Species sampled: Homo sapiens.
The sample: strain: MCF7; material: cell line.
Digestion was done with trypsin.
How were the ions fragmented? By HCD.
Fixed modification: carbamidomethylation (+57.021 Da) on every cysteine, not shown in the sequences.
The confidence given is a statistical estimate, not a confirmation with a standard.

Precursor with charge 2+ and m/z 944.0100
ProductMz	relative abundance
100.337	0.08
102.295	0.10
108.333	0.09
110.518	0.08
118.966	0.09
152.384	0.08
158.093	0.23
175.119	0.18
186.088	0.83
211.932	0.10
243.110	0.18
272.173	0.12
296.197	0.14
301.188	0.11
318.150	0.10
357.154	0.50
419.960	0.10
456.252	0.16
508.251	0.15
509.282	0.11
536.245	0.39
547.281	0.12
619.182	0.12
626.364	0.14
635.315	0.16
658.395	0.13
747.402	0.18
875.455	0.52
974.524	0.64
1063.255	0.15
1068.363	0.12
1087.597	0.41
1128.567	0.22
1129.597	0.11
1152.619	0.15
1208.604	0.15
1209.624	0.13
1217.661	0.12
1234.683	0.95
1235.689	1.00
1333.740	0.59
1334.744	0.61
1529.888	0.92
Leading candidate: NAGNPVVFIVQSLSSTPR at M+1 (prob. 0.90)
Mods: none
Theoretical neutral mass: 1885.0058 Da
Share of listed intensity explained: 77%
Protein: InaD-like protein (PATJ, Q8NI35)
Position in protein: 1147-1164
Organism: Homo sapiens
Precursor neutral mass: 1886.005 Da (M+1 peak)
Fragment assignments: a2+ at 158.093; y1+ at 175.119; b2+ at 186.088; b3+ at 243.110; y2+ at 272.173; int(PVV) at 296.197; b4+ at 357.154; b6-NH3+ at 536.245; y5+ at 547.281; b7-NH3+ at 635.315; y7+ at 747.402; y8+ at 875.455; y9+ at 974.524; y10+ at 1087.597; b12-NH3+ at 1209.624; y11-NH3+ at 1217.661; y11+ at 1234.683; y11+ isotope at 1235.689; y12+ at 1333.740; y12+ isotope at 1334.744; y14+ at 1529.888